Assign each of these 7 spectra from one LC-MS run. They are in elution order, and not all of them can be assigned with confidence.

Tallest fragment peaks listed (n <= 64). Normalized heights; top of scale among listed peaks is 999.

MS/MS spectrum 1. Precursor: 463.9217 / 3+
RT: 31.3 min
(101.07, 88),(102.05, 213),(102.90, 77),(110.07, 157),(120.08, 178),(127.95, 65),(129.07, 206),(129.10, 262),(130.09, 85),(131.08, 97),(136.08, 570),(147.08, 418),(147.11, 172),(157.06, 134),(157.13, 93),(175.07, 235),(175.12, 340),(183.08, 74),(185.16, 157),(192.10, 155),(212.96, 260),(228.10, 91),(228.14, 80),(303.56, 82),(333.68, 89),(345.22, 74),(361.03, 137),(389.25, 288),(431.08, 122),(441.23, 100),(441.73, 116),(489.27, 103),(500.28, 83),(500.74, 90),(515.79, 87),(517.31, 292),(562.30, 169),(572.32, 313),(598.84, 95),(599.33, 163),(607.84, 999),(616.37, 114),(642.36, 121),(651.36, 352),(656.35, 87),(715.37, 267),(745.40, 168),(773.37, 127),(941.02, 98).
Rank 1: SSALREEVQTLR picked at isotope +1
Conf.: 99%
Stretches of unproven order: R5-E7, T10-L11
Fragment ions:
(101.07, 88) Q immonium,(102.05, 213) E immonium,(102.90, 77) ?,(110.07, 157) ?,(120.08, 178) ?,(127.95, 65) ?,(129.07, 206) ?,(129.10, 262) ?,(130.09, 85) ?,(131.08, 97) ?,(136.08, 570) ?,(147.08, 418) a(2),(147.11, 172) ?,(157.06, 134) b(2)-H2O,(157.13, 93) ?,(175.07, 235) b(2),(175.12, 340) y(1),(183.08, 74) ?,(185.16, 157) ?,(192.10, 155) ?,(212.96, 260) ?,(228.10, 91) b(3)-H2O,(228.14, 80) int. VQ,(303.56, 82) ?,(333.68, 89) ?,(345.22, 74) ?,(361.03, 137) ?,(389.25, 288) y(3),(431.08, 122) ?,(441.23, 100) ?,(441.73, 116) ?,(489.27, 103) ?,(500.28, 83) y(4)-NH3,(500.74, 90) ?,(515.79, 87) y(8) 2+,(517.31, 292) y(4),(562.30, 169) ?,(572.32, 313) y(9) 2+,(598.84, 95) y(10)-H2O 2+,(599.33, 163) y(10)-NH3 2+,(607.84, 999) y(10) 2+,(616.37, 114) y(5),(642.36, 121) y(11)-H2O 2+,(651.36, 352) y(11) 2+,(656.35, 87) ?,(715.37, 267) ?,(745.40, 168) ?,(773.37, 127) b(7),(941.02, 98) ?.

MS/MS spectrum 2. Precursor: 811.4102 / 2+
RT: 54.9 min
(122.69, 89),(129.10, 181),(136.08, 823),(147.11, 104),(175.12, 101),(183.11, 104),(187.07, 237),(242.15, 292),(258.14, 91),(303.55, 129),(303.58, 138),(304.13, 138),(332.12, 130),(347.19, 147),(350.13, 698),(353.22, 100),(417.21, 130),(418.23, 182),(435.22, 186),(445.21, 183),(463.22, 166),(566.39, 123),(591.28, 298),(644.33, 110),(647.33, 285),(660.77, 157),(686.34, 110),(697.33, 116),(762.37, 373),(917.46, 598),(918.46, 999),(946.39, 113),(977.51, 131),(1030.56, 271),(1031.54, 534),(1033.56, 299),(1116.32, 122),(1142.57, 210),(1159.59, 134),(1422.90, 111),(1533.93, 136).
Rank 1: EGYLQIGVN[Deamidated]TQAAEK
Conf.: 95%
Stretches of unproven order: E1-G2, G7-V8, T10-Q11, A13-E14
Fragment ions:
(122.69, 89) ?,(129.10, 181) y(1)-H2O,(136.08, 823) Y immonium,(147.11, 104) y(1),(175.12, 101) ?,(183.11, 104) ?,(187.07, 237) b(2),(242.15, 292) int. LQ,(258.14, 91) y(2)-H2O,(303.55, 129) ?,(303.58, 138) ?,(304.13, 138) ?,(332.12, 130) b(3)-H2O,(347.19, 147) y(3),(350.13, 698) b(3),(353.22, 100) ?,(417.21, 130) ?,(418.23, 182) y(4),(435.22, 186) a(4),(445.21, 183) b(4)-H2O,(463.22, 166) b(4),(566.39, 123) ?,(591.28, 298) b(5),(644.33, 110) ?,(647.33, 285) y(6),(660.77, 157) ?,(686.34, 110) b(6)-H2O,(697.33, 116) ?,(762.37, 373) y(7),(917.46, 598) ?,(918.46, 999) y(9),(946.39, 113) ?,(977.51, 131) ?,(1030.56, 271) ?,(1031.54, 534) y(10),(1033.56, 299) ?,(1116.32, 122) ?,(1142.57, 210) y(11)-NH3,(1159.59, 134) y(11),(1422.90, 111) ?,(1533.93, 136) ?.

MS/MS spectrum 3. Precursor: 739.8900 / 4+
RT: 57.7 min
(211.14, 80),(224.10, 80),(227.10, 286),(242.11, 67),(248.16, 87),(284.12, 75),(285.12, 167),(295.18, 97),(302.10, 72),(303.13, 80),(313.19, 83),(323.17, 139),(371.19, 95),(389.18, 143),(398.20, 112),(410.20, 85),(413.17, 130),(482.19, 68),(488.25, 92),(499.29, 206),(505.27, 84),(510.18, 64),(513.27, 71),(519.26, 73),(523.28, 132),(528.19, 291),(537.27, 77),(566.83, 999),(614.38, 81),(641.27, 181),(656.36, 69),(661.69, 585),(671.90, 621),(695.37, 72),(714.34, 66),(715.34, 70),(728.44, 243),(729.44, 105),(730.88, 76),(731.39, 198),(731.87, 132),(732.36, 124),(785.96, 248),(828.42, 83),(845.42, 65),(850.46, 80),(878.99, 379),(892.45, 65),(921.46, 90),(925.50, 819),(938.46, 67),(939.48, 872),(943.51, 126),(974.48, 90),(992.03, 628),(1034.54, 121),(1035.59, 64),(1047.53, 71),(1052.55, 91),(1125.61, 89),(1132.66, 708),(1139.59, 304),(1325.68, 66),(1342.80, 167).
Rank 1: NSTLSTAGLEPEGEDLPIPGAHRPGVITK
Conf.: 90%
Stretches of unproven order: N1-T3, L4-E10, G13-E14, P17-I18, P19-R23, P24-I27, T28-K29
Fragment ions:
(211.14, 80) int. LP,(224.10, 80) ?,(227.10, 286) int. EP,(242.11, 67) ?,(248.16, 87) y(2),(284.12, 75) int. PEG,(285.12, 167) b(3)-H2O,(295.18, 97) ?,(302.10, 72) int. GED,(303.13, 80) b(3),(313.19, 83) ?,(323.17, 139) ?,(371.19, 95) int. AGLE,(389.18, 143) ?,(398.20, 112) b(4)-H2O,(410.20, 85) ?,(413.17, 130) int. EPEG,(482.19, 68) ?,(488.25, 92) ?,(499.29, 206) ?,(505.27, 84) ?,(510.18, 64) ?,(513.27, 71) ?,(519.26, 73) ?,(523.28, 132) ?,(528.19, 291) int. PEGED,(537.27, 77) ?,(566.83, 999) y(11) 2+,(614.38, 81) y(6),(641.27, 181) ?,(656.36, 69) ?,(661.69, 585) y(19) 3+,(671.90, 621) y(13) 2+,(695.37, 72) ?,(714.34, 66) b(8)-H2O,(715.34, 70) ?,(728.44, 243) y(14) 2+,(729.44, 105) ?,(730.88, 76) ?,(731.39, 198) ?,(731.87, 132) ?,(732.36, 124) ?,(785.96, 248) y(15) 2+,(828.42, 83) b(9)-NH3,(845.42, 65) ?,(850.46, 80) ?,(878.99, 379) y(17) 2+,(892.45, 65) ?,(921.46, 90) ?,(925.50, 819) ?,(938.46, 67) ?,(939.48, 872) ?,(943.51, 126) y(18) 2+,(974.48, 90) b(10),(992.03, 628) y(19) 2+,(1034.54, 121) ?,(1035.59, 64) ?,(1047.53, 71) ?,(1052.55, 91) ?,(1125.61, 89) ?,(1132.66, 708) y(11),(1139.59, 304) ?,(1325.68, 66) ?,(1342.80, 167) y(13).

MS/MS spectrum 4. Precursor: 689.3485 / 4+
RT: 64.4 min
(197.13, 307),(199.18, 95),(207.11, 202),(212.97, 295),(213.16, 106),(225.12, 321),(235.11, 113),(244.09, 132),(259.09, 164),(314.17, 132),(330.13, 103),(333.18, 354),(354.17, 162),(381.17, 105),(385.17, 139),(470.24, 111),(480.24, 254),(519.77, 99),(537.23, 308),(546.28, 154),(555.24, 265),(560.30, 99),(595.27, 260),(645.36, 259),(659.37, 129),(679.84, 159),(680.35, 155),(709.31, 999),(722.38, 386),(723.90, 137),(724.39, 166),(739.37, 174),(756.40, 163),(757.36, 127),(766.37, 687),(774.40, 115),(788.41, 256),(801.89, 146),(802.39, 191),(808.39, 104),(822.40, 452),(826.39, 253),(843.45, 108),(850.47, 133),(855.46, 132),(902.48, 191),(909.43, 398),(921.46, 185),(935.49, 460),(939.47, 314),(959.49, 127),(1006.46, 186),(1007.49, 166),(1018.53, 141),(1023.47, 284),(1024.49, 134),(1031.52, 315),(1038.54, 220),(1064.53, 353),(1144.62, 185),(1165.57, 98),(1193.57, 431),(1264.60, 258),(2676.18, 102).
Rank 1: IGC[Propionamide]HGSSLLVLAPSEAEYVNSLASHK picked at isotope +1
Conf.: 90%
Stretches of unproven order: I1-L8, P13-E17, N20-K26
Fragment ions:
(197.13, 307) ?,(199.18, 95) ?,(207.11, 202) ?,(212.97, 295) ?,(213.16, 106) ?,(225.12, 321) ?,(235.11, 113) ?,(244.09, 132) ?,(259.09, 164) ?,(314.17, 132) ?,(330.13, 103) int. EAE,(333.18, 354) ?,(354.17, 162) ?,(381.17, 105) ?,(385.17, 139) int. APSE,(470.24, 111) b(9) 2+,(480.24, 254) ?,(519.77, 99) b(10) 2+,(537.23, 308) ?,(546.28, 154) ?,(555.24, 265) ?,(560.30, 99) ?,(595.27, 260) ?,(645.36, 259) ?,(659.37, 129) ?,(679.84, 159) ?,(680.35, 155) ?,(709.31, 999) ?,(722.38, 386) ?,(723.90, 137) ?,(724.39, 166) ?,(739.37, 174) y(7)-NH3,(756.40, 163) y(7),(757.36, 127) y(14)-H2O 2+,(766.37, 687) y(14) 2+,(774.40, 115) ?,(788.41, 256) ?,(801.89, 146) y(15) 2+,(802.39, 191) y(15) 2+ isotope,(808.39, 104) b(8)-H2O,(822.40, 452) ?,(826.39, 253) b(8),(843.45, 108) ?,(850.47, 133) ?,(855.46, 132) y(8),(902.48, 191) ?,(909.43, 398) ?,(921.46, 185) b(9)-H2O,(935.49, 460) ?,(939.47, 314) b(9),(959.49, 127) ?,(1006.46, 186) ?,(1007.49, 166) ?,(1018.53, 141) y(9),(1023.47, 284) ?,(1024.49, 134) ?,(1031.52, 315) ?,(1038.54, 220) b(10),(1064.53, 353) ?,(1144.62, 185) ?,(1165.57, 98) ?,(1193.57, 431) ?,(1264.60, 258) ?,(2676.18, 102) ?.

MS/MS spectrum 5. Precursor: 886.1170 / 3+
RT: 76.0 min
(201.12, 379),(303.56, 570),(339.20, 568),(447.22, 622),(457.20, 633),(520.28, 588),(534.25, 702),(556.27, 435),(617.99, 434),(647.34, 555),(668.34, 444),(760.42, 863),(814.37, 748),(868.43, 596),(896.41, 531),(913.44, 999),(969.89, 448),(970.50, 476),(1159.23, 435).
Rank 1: AQQETQQVPTEEVSLEVLLSN[Deamidated]GQK
Conf.: 50%
Lower-ranked matches: AQQETQQVPTEEVSLEVLLSNGQ[Deamidated]K (prob. 5%); another sequence or form (prob. 45%)
Localization is not certain.
Fragment ions, taking the likeliest candidate:
(201.12, 379) int. SL,(303.56, 570) ?,(339.20, 568) ?,(447.22, 622) y(4),(457.20, 633) b(4),(520.28, 588) ?,(534.25, 702) y(5),(556.27, 435) ?,(617.99, 434) ?,(647.34, 555) y(6),(668.34, 444) ?,(760.42, 863) y(7),(814.37, 748) b(7),(868.43, 596) ?,(896.41, 531) b(8)-NH3,(913.44, 999) b(8),(969.89, 448) ?,(970.50, 476) ?,(1159.23, 435) ?.

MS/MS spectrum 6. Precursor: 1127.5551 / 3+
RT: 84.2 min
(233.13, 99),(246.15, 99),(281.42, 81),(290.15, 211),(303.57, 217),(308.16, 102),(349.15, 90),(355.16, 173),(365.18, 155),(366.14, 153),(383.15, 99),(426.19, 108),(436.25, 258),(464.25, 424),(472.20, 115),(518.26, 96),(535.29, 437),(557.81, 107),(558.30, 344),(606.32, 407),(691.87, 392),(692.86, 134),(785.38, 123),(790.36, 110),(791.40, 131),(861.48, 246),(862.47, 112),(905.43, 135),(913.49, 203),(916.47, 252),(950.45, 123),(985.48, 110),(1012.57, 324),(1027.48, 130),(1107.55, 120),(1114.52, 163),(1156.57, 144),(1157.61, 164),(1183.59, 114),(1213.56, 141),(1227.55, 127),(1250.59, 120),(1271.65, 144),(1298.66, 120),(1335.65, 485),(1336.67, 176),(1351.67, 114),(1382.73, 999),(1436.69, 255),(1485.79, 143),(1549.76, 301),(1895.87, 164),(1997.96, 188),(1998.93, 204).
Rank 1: EEAAAELAGDLYN[Deamidated]HITEAVPQLQGEVLLDDR
Conf.: 75%
Lower-ranked matches: another sequence or form (prob. 25%)
Fragment ions:
(233.13, 99) ?,(246.15, 99) ?,(281.42, 81) ?,(290.15, 211) y(2),(303.57, 217) ?,(308.16, 102) ?,(349.15, 90) ?,(355.16, 173) ?,(365.18, 155) ?,(366.14, 153) ?,(383.15, 99) b(4)-H2O,(426.19, 108) ?,(436.25, 258) ?,(464.25, 424) ?,(472.20, 115) b(5),(518.26, 96) y(4),(535.29, 437) ?,(557.81, 107) ?,(558.30, 344) ?,(606.32, 407) ?,(691.87, 392) y(12) 2+,(692.86, 134) ?,(785.38, 123) b(8),(790.36, 110) ?,(791.40, 131) ?,(861.48, 246) ?,(862.47, 112) ?,(905.43, 135) ?,(913.49, 203) ?,(916.47, 252) y(8),(950.45, 123) b(18) 2+,(985.48, 110) ?,(1012.57, 324) ?,(1027.48, 130) ?,(1107.55, 120) ?,(1114.52, 163) ?,(1156.57, 144) ?,(1157.61, 164) y(10),(1183.59, 114) ?,(1213.56, 141) ?,(1227.55, 127) ?,(1250.59, 120) ?,(1271.65, 144) ?,(1298.66, 120) y(23) 2+,(1335.65, 485) ?,(1336.67, 176) ?,(1351.67, 114) ?,(1382.73, 999) y(12),(1436.69, 255) ?,(1485.79, 143) ?,(1549.76, 301) ?,(1895.87, 164) ?,(1997.96, 188) ?,(1998.93, 204) b(19).

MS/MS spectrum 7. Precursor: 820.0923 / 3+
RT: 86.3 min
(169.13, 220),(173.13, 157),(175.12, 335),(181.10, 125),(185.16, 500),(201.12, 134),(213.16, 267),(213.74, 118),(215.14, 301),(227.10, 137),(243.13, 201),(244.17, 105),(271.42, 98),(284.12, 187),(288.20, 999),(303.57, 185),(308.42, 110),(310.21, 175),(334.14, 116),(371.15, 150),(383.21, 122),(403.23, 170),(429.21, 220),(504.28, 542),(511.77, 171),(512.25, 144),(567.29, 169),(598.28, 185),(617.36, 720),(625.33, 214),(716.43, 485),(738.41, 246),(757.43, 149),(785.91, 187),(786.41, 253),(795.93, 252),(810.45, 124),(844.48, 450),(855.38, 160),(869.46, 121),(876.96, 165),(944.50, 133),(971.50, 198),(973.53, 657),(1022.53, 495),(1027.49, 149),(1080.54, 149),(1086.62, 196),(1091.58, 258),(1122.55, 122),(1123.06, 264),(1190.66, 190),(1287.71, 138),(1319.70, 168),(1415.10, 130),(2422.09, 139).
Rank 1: LEWLTLMPDASNLEQVLTDIR picked at isotope +1
Conf.: 98%
Stretches of unproven order: L1-E2, L4-M7, P8-A10, S11-N12
Fragment ions:
(169.13, 220) ?,(173.13, 157) ?,(175.12, 335) y(1),(181.10, 125) ?,(185.16, 500) int. VL-CO,(201.12, 134) ?,(213.16, 267) int. VL,(213.74, 118) ?,(215.14, 301) a(2),(227.10, 137) ?,(243.13, 201) b(2),(244.17, 105) ?,(271.42, 98) ?,(284.12, 187) int. PDA,(288.20, 999) y(2),(303.57, 185) ?,(308.42, 110) ?,(310.21, 175) ?,(334.14, 116) ?,(371.15, 150) int. PDAS,(383.21, 122) ?,(403.23, 170) y(3),(429.21, 220) b(3),(504.28, 542) y(4),(511.77, 171) ?,(512.25, 144) ?,(567.29, 169) ?,(598.28, 185) ?,(617.36, 720) y(5),(625.33, 214) b(5)-H2O,(716.43, 485) y(6),(738.41, 246) b(6)-H2O,(757.43, 149) ?,(785.91, 187) y(14) 2+,(786.41, 253) y(14) 2+ isotope,(795.93, 252) ?,(810.45, 124) ?,(844.48, 450) y(7),(855.38, 160) ?,(869.46, 121) b(7)-H2O,(876.96, 165) ?,(944.50, 133) ?,(971.50, 198) ?,(973.53, 657) y(8),(1022.53, 495) ?,(1027.49, 149) ?,(1080.54, 149) ?,(1086.62, 196) y(9),(1091.58, 258) ?,(1122.55, 122) ?,(1123.06, 264) ?,(1190.66, 190) ?,(1287.71, 138) y(11),(1319.70, 168) ?,(1415.10, 130) ?,(2422.09, 139) ?.

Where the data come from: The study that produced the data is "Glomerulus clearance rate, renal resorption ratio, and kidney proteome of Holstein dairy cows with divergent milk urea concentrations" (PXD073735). The sample was sourced from Bos taurus. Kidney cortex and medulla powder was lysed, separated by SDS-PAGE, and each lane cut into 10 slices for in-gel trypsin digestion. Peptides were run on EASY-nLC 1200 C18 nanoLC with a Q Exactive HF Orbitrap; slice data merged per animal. Recorded for this sample: strain: German Holstein; material: kidney cortex and medulla; medium: total mixed ration, 15% crude protein. Digestion protease: trypsin. Mass spectrometer: Q Exactive HF.